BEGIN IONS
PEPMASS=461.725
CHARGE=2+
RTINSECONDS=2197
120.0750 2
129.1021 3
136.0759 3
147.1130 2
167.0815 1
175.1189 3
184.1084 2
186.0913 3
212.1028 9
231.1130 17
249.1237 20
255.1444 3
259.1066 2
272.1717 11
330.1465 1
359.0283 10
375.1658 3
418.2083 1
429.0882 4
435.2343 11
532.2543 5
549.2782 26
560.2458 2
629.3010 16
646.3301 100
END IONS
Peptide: EFPNYPR
Conf.: 99%
Modified residues: none; Formula: C43H59N11O12; Theoretical neutral mass: 921.4345 Da; Matched intensity: 82%; Bond coverage: 5 of 6; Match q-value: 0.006; Order not fixed by the main ion series: E1-F2
Interpreted peaks: 136.08 -> Imm-Y, 175.12 -> y1, 184.11 -> int(PN-CO), 212.10 -> int(PN), 249.12 -> a2, 255.14 -> y2-NH3, 259.11 -> b2-H2O, 272.17 -> y2, 375.17 -> int(PNY), 418.21 -> y3-NH3, 435.23 -> y3, 532.25 -> y4-NH3, 549.28 -> y4, 629.30 -> y5-NH3, 646.33 -> y5

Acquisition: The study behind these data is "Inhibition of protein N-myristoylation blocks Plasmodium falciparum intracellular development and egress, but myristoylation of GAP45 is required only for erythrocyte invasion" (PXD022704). The sample was taken from Plasmodium falciparum 3D7. Sample details: strain: 3D7; material: schizont-stage parasites (saponin-lysed infected erythrocytes); treatment: vehicle (DMSO); time: 11 hours labelling, 34 to 45 hours post-invasion; medium: RPMI 1640 with Albumax II; extract: YnMyr-labelled proteins, neutravidin enriched. The digestion used trypsin. Spectra were acquired on Q Exactive.